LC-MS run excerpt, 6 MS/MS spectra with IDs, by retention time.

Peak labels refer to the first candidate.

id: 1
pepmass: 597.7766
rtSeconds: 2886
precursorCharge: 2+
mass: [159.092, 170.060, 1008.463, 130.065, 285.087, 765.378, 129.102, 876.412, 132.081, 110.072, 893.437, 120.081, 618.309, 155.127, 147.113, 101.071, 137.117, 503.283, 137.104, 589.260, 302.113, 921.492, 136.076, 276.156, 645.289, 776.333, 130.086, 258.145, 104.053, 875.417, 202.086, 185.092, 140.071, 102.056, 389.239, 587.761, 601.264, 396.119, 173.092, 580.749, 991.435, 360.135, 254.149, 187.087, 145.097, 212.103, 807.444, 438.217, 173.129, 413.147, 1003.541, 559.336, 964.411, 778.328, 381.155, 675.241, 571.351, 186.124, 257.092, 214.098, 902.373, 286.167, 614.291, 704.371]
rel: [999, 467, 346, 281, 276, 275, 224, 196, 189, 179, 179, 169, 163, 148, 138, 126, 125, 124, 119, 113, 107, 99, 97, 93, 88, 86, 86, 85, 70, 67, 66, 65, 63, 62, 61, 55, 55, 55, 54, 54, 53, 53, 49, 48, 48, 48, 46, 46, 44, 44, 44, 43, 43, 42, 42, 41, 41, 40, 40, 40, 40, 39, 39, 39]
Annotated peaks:
| m/z | ion |
|---|---|
| 147.11 | y(1)+ |
| 276.16 | y(2)+ |
| 389.24 | y(3)+ |
| 503.28 | y(4)+ |
| 618.31 | y(5)+ |
| 765.38 | y(6)+ |
| 893.44 | y(7)+ |
| 1008.46 | y(8)+ |
| 302.11 | b(2)+ |
| 129.10 | y(1)-H2O+ |
| 130.09 | y(1)-NH3+ |
| 258.15 | y(2)-H2O+ |
| 876.41 | y(7)-NH3+ |
| 438.22 | y(7)-H2O++ |
| 991.44 | y(8)-NH3+ |
| 413.15 | b(3)-NH3+ |
| 675.24 | b(5)-NH3+ |
| 902.37 | b(7)-NH3+ |
| 589.26 | parent-NH3++ |
| 101.07 | Imm-Q |
| 102.06 | Imm-E |
| 120.08 | Imm-F |
| 159.09 | Imm-W |
Best hit: WDQFDNLEK
ID confidence: near certain
Elemental formula: C54H75N13O18
Theoretical neutral mass: 1193.5353 Da
Error: +2.8 ppm
Matched intensity: 51%
Source protein: Formin-binding protein 1 (FNBP1, Q96RU3)

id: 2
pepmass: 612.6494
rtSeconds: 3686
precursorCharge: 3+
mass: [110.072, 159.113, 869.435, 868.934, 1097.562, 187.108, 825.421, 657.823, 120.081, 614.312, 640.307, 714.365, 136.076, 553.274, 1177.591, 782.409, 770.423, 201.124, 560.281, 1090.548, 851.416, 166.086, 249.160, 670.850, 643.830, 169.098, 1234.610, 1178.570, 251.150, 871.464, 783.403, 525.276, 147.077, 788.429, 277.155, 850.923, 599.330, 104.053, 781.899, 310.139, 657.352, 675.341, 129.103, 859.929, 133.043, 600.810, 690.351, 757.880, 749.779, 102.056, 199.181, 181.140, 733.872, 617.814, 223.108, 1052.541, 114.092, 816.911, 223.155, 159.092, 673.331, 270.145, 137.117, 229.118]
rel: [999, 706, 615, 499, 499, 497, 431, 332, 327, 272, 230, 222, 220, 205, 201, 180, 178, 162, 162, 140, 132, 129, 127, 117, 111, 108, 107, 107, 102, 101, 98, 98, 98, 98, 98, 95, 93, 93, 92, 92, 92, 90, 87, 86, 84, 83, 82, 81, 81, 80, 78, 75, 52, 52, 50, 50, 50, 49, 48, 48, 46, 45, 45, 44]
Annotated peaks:
| m/z | ion |
|---|---|
| 166.09 | y(1)+ |
| 223.11 | y(2)+ |
| 310.14 | y(3)+ |
| 560.28 | y(5)+ |
| 770.42 | y(7)+ |
| 871.46 | y(8)+ |
| 1097.56 | y(10)+ |
| 1234.61 | y(11)+ |
| 617.81 | y(11)++ |
| 781.90 | y(14)++ |
| 825.42 | y(15)++ |
| 868.93 | y(16)++ |
| 187.11 | b(2)+ |
| 673.33 | y(12)-NH3++ |
| 816.91 | y(15)-NH3++ |
| 859.93 | y(16)-H2O++ |
| 169.10 | b(2)-H2O+ |
| 159.11 | a(2)+ |
| 201.12 | int(SI) |
| 223.16 | int(LH-CO) |
| 251.15 | int(LH) |
| 675.34 | int(PETPLH) |
| 102.06 | Imm-E |
| 110.07 | Imm-H |
| 120.08 | Imm-F |
| 869.44 | y(16)++ iso1 |
Best hit: VSSSIQHPETPLHISGF
ID confidence: near certain
Elemental formula: C82H126N22O26
Theoretical neutral mass: 1834.9214 Da
Error: +2.7 ppm
Matched intensity: 59%
Source protein: RNA-binding protein NOB1 (NOB1, Q9ULX3)

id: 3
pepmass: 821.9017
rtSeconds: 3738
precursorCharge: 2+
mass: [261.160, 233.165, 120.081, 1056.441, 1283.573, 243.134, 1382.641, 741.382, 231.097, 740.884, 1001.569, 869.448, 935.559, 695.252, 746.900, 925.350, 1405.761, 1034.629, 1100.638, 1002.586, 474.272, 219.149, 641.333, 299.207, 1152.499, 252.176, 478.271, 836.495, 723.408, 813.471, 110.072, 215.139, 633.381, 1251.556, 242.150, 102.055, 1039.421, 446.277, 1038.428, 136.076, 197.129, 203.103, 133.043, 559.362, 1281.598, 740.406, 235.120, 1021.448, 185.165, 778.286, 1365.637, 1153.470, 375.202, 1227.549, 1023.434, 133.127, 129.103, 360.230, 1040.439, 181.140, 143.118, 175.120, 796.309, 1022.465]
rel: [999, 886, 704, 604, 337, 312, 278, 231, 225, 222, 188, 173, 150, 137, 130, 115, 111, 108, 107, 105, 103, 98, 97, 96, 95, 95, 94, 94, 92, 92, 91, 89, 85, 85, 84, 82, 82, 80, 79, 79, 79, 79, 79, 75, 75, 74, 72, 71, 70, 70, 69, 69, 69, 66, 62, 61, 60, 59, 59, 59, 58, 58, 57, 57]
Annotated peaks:
| m/z | ion |
|---|---|
| 1056.44 | y(9)+ |
| 1283.57 | y(12)+ |
| 261.16 | b(2)+ |
| 360.23 | b(3)+ |
| 474.27 | b(5)+ |
| 1281.60 | b(12)+ |
| 1382.64 | b(13)+ |
| 243.13 | y(2)-H2O+ |
| 1038.43 | y(9)-H2O+ |
| 1039.42 | y(9)-NH3+ |
| 1152.50 | y(10)-NH3+ |
| 1365.64 | b(13)-NH3+ |
| 233.17 | a(2)+ |
| 446.28 | a(5)+ |
| 203.10 | int(ET-CO) |
| 231.10 | int(ET) |
| 235.12 | int(PH) |
| 102.06 | Imm-E |
| 110.07 | Imm-H |
| 120.08 | Imm-F |
| 133.04 | Imm-C(cam) |
Best hit: IFVGGIPHNC[Carbamidomethyl]GETEL
ID confidence: very likely
Elemental formula: C72H111N19O23S
Theoretical neutral mass: 1641.7821 Da
Error: +4.1 ppm
Matched intensity: 57%
Source protein: DAZ-associated protein 1 (DAZAP1, Q96EP5)

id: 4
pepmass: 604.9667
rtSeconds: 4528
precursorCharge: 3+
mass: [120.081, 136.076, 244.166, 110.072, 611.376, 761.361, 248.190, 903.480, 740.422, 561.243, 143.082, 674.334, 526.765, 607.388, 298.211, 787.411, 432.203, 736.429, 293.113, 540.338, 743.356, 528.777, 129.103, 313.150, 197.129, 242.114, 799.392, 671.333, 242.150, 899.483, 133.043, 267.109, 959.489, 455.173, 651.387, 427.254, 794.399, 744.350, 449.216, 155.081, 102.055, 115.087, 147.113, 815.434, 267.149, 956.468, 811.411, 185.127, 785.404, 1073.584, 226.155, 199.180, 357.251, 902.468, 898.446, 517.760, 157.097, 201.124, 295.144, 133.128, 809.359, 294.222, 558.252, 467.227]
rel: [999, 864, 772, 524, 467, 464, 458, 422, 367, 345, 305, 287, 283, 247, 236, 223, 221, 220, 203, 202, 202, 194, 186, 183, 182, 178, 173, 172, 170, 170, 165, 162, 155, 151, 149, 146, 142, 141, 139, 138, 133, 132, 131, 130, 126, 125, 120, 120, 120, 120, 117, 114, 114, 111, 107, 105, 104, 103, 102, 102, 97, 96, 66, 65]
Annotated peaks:
| m/z | ion |
|---|---|
| 147.11 | y(1)+ |
| 244.17 | y(2)+ |
| 357.25 | y(3)+ |
| 651.39 | y(5)+ |
| 811.41 | y(6)+ |
| 898.45 | y(7)+ |
| 526.77 | y(9)++ |
| 295.14 | b(2)+ |
| 432.20 | b(3)+ |
| 561.24 | b(4)+ |
| 674.33 | b(5)+ |
| 761.36 | b(6)+ |
| 129.10 | y(1)-H2O+ |
| 226.16 | y(2)-H2O+ |
| 794.40 | y(6)-NH3+ |
| 517.76 | y(9)-H2O++ |
| 743.36 | b(6)-H2O+ |
| 449.22 | b(8)-H2O++ |
| 267.15 | a(2)+ |
| 242.11 | int(SPG) |
| 455.17 | int(C[Carbamidomethyl]FF) |
| 467.23 | int(HELS) |
| 102.06 | Imm-E |
| 110.07 | Imm-H |
| 120.08 | Imm-F |
| 133.04 | Imm-C(cam) |
Best hit: FFHELSPGSC[Carbamidomethyl]FFLPK
ID confidence: near certain
Elemental formula: C88H121N19O21S
Theoretical neutral mass: 1811.8705 Da
Error: +4.3 ppm
Matched intensity: 45%
Source protein: Threonine--tRNA ligase 1, cytoplasmic (TARS1, P26639)

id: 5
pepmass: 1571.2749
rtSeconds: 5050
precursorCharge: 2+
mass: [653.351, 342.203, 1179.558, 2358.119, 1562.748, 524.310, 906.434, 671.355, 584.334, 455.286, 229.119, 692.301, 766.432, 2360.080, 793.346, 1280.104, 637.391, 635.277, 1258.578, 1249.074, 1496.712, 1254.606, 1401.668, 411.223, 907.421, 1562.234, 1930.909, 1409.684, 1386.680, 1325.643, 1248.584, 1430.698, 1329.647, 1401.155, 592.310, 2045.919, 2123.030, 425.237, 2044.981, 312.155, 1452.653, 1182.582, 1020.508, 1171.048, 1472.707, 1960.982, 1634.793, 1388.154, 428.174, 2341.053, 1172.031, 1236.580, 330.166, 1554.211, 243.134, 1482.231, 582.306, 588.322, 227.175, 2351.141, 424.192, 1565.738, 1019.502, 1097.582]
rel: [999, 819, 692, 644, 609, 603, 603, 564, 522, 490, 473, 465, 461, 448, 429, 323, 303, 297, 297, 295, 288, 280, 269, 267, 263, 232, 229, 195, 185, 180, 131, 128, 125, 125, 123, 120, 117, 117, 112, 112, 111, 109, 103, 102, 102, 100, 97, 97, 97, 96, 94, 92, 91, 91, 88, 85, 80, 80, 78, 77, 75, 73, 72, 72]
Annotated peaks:
| m/z | ion |
|---|---|
| 635.28 | y(5)+ |
| 692.30 | y(6)+ |
| 793.35 | y(7)+ |
| 906.43 | y(8)+ |
| 1019.50 | y(9)+ |
| 1182.58 | y(10)+ |
| 1409.68 | y(12)+ |
| 1496.71 | y(13)+ |
| 1930.91 | y(17)+ |
| 2044.98 | y(18)+ |
| 2358.12 | y(21)+ |
| 1179.56 | y(21)++ |
| 229.12 | b(2)+ |
| 342.20 | b(3)+ |
| 455.29 | b(4)+ |
| 584.33 | b(5)+ |
| 671.36 | b(6)+ |
| 1097.58 | b(10)+ |
| 2123.03 | b(19)+ |
| 1386.68 | b(25)++ |
| 2341.05 | y(21)-NH3+ |
| 1171.05 | y(21)-NH3++ |
| 653.35 | b(6)-H2O+ |
| 766.43 | b(7)-H2O+ |
| 1562.75 | parent-NH3++ |
| 227.18 | int(II) |
| 243.13 | int(LE) |
| 312.16 | int(LES-H2O) |
| 330.17 | int(LES) |
| 424.19 | int(TGHQ) |
Best hit: DIILESIPTDNPEAHSNLYILTGHQSTY
ID confidence: near certain
Elemental formula: C139H213N35O48
Theoretical neutral mass: 3140.5302 Da
Error: +1.6 ppm
Matched intensity: 63%
Source protein: Mitogen-activated protein kinase kinase kinase kinase 2 (MAP4K2, Q12851)

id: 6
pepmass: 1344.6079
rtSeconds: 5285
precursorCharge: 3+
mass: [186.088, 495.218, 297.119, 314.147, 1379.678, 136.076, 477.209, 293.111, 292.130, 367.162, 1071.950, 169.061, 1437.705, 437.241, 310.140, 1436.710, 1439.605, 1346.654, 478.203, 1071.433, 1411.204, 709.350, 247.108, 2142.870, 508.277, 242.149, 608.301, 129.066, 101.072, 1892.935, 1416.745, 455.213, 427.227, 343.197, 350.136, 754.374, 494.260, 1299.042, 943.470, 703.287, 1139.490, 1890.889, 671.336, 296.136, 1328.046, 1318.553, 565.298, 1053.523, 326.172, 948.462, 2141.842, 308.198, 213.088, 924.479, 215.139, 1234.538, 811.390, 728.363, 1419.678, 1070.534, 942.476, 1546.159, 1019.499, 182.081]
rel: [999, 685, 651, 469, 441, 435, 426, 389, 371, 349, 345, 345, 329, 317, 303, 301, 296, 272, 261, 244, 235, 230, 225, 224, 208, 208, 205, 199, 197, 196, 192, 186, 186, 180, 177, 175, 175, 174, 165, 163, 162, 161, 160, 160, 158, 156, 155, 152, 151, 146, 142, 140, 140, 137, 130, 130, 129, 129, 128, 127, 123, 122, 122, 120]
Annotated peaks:
| m/z | ion |
|---|---|
| 182.08 | y(1)+ |
| 310.14 | y(2)+ |
| 367.16 | y(3)+ |
| 495.22 | y(4)+ |
| 608.30 | y(5)+ |
| 709.35 | y(6)+ |
| 1379.68 | y(12)+ |
| 1436.71 | y(13)+ |
| 1890.89 | y(17)+ |
| 1439.61 | b(14)+ |
| 1071.43 | b(20)++ |
| 292.13 | y(2)-H2O+ |
| 293.11 | y(2)-NH3+ |
| 350.14 | y(3)-NH3+ |
| 477.21 | y(4)-H2O+ |
| 1419.68 | y(13)-NH3+ |
| 478.20 | b(5)-H2O+ |
| 1318.55 | b(25)-NH3++ |
| 308.20 | int(PPL) |
| 314.15 | int(QGQ) |
| 326.17 | int(PDL) |
| 343.20 | int(TIQ) |
| 427.23 | int(IQGQ) |
| 437.24 | int(PPLE) |
| 455.21 | int(PDLE) |
| 508.28 | int(PPLEA) |
| 671.34 | int(PPLEAY) |
| 703.29 | int(PSMC[Carbamidomethyl]LN) |
| 101.07 | Imm-Q |
| 136.08 | Imm-Y |
| 1437.71 | y(13)+ iso1 |
Best hit: YSTGSDSASFPHTTPSMC[Carbamidomethyl]LNPDLEGPPLEAYTIQGQY
ID confidence: very likely
Elemental formula: C176H259N43O62S2
Theoretical neutral mass: 4030.7877 Da
Error: +3.5 ppm
Matched intensity: 54%
Source protein: Poly(rC)-binding protein 2 (PCBP2, Q15366)

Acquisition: Organism of origin: Homo sapiens. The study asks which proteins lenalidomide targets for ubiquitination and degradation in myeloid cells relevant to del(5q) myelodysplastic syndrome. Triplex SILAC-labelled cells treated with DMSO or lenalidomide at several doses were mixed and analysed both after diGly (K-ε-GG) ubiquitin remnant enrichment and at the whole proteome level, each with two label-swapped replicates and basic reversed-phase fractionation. Conditions of this sample: extract: whole proteome; method: triplex SILAC (light/medium/heavy), basic reversed-phase fractionation, Q Exactive; silac mix: light DMSO, medium lenalidomide 1 uM, heavy lenalidomide 10 uM; fraction: 09. Note that fragmentation was by HCD.